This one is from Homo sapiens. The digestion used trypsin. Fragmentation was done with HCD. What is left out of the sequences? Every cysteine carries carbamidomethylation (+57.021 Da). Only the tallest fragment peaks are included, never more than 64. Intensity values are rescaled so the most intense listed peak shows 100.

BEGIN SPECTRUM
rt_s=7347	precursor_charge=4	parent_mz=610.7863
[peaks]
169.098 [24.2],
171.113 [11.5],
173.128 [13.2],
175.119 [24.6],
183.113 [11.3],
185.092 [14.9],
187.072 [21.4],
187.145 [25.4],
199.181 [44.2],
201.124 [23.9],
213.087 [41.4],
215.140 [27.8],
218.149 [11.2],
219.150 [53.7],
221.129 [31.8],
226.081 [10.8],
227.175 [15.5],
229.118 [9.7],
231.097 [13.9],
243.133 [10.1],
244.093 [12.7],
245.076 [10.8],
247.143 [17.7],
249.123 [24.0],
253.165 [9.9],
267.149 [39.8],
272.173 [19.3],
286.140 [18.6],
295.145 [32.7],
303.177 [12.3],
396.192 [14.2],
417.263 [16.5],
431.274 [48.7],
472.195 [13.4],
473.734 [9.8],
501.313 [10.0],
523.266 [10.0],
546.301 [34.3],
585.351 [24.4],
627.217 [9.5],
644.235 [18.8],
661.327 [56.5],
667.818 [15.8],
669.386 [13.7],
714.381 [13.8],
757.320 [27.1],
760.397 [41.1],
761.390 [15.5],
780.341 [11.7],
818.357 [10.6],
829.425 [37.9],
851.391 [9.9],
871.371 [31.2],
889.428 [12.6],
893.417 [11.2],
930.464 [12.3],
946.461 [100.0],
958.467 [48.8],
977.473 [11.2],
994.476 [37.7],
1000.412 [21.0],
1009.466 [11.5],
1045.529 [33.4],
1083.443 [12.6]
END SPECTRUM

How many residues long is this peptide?
A total of 22 residues.

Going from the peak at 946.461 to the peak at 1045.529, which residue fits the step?
Between the peaks lies a gap of 99.068, matching valine (V), for which the residue mass is 99.068.

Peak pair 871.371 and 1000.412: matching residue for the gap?
The observed gap, 129.041, agrees with the residue mass of glutamate (E), 129.043.

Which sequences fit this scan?
NGYHGDLNETFFVGEVDDGARK
Confidence: 0.99
Could also be: none in contention

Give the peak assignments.
internal-DGA 244.093
internal-GDL 286.140
internal-TFF 396.192
y4+ 431.274
b4+ 472.195
y9++ 473.734
y10++ 523.266
y5+ 546.301
b6-NH3+ 627.217
y6+ 661.327
b7+ 757.320
y7+ 760.397
b8+ 871.371
y9+ 946.461
b9+ 1000.412
y10+ 1045.529
b10-H2O+ 1083.443

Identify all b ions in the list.
b4, b7, b8 and b9.

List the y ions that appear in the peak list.
y4, y5, y6, y7, y9 and y10.

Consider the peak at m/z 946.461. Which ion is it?
m/z 946.461 is y9+: the last 9 residues (GEVDDGARK), charge 1+.